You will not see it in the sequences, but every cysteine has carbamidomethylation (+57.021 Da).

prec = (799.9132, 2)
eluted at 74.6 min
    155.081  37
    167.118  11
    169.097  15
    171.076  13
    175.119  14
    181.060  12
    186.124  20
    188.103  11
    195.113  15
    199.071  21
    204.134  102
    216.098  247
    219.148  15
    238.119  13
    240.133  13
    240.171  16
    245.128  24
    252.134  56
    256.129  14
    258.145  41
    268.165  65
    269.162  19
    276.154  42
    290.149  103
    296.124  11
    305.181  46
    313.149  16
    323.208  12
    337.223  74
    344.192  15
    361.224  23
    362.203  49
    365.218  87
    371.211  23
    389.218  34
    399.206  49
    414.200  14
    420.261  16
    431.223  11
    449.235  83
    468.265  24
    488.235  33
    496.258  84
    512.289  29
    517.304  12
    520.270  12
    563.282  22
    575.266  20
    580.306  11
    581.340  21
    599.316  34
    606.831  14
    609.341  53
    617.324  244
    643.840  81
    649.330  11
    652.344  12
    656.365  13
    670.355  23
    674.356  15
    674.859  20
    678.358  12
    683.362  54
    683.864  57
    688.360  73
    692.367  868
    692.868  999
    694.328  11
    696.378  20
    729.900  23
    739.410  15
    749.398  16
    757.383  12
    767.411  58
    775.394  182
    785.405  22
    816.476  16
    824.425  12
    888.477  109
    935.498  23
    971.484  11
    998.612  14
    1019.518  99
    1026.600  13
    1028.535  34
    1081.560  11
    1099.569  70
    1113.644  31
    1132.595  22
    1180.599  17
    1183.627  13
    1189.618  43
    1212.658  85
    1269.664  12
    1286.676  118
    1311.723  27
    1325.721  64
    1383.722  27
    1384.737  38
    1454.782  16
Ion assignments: 692.868 y15++ 13C, 692.367 y15++, 216.098 b2, 617.324 y7, 775.394 y9, 1286.676 y14, 888.477 y10, 204.134 y2, 1019.518 y11, 365.218 int PPGL, 496.258 int PPGLM, 449.235 y5, 643.840 y14++, 688.360 y8, 268.165 int PGL, 683.864 y15-H2O++ 13C, 252.134 int PPG, 683.362 y15-H2O++, 609.341 int PPGLMI, 362.203 y4, 399.206 int PGLM, 305.181 y3, 1189.618 y13, 1384.737 y15 13C, 155.081 int PG, 599.316 y7-H2O, 512.289 int PGLMI, 1383.722 y15, 670.355 y8-H2O, 1132.595 y12, 563.282 b6-NH3, 199.071 b2-NH3, 186.124 y2-H2O, 313.149 b3, 169.097 int AP, 344.192 y4-H2O, 195.113 int PP, 256.129 int SAP, 414.200 int PASGT, 238.119 int SAP-H2O, 240.133 int APA, 520.270 y6, 757.383 y9-H2O, 824.425 b8, 167.118 int PP-CO, 296.124 b3-NH3, 431.223 y5-H2O, 580.306 b6, 188.103 a2
Proposed peptide: TNPPGLMISAPASGTGK (99%)
PTMs: none; Elemental formula: C68H115N19O23S; Monoisotopic mass: 1597.8134 Da; Error: -1.0 ppm; Bond coverage: 14 of 16; From protein: Hydrogenobyrinate a,c-diamide synthase (cobB, Q5LPH6); Position in protein: 2-18; Observed mass: 1597.812 Da; Order taken from the database: T1-N2, G16-K17

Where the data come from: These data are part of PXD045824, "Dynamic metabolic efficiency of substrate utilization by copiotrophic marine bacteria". The study covers Alteromonas macleodii and Ruegeria pomeroyi DSS-3. Sample details: strain: DSS-3; material: cells; medium: acetate. Digest: trypsin. Acquisition was done on Orbitrap Fusion.